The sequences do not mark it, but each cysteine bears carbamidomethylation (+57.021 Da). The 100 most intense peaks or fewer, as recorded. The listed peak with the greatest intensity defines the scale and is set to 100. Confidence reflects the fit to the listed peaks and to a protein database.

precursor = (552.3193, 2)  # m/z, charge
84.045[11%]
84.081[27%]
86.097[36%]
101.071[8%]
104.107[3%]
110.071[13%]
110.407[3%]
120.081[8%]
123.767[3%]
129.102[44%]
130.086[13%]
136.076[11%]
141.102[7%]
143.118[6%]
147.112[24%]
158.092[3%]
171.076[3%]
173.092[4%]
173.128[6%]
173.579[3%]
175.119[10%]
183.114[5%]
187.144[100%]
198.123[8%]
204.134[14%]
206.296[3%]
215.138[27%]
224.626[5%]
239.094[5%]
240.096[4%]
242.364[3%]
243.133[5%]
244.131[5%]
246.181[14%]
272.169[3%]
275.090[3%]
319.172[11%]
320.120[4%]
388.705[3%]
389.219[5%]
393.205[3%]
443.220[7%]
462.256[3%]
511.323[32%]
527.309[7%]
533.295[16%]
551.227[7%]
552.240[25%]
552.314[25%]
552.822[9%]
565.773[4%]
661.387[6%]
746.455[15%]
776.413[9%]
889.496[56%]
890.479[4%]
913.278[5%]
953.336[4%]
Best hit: TILDKASEVK (prob. 0.99)
Elemental formula: C48H86N12O17 | Monoisotopic mass: 1102.6234 Da | Mass error: +0.6 ppm | Intensity explained: 58% | Bond coverage: 7 of 9 | Order taken from the database: T1-I2, S7-E8
Interpreted peaks: Imm-E-H2O 84.045, Imm-K-NH3 84.081, Imm-L/I 86.097, y1-H2O 129.102, y1-NH3 130.086, y1 147.112, a2 187.144, b2 215.138, internal DK 244.131, y2 246.181, y4 462.256, y5 533.295, prec^2 552.314, y6 661.387, y7 776.413, y8 889.496

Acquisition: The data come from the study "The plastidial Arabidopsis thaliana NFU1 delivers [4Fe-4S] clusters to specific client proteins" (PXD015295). The sample was sourced from Arabidopsis thaliana. Recorded for this sample: material: seedlings; time: 14 days; extract: anti-GFP co-immunoprecipitate. The proteins were cleaved with trypsin. Tandem mass spectra were obtained on Q Exactive. Fragment peaks have been charge-reduced to 1+ wherever their charge could be determined.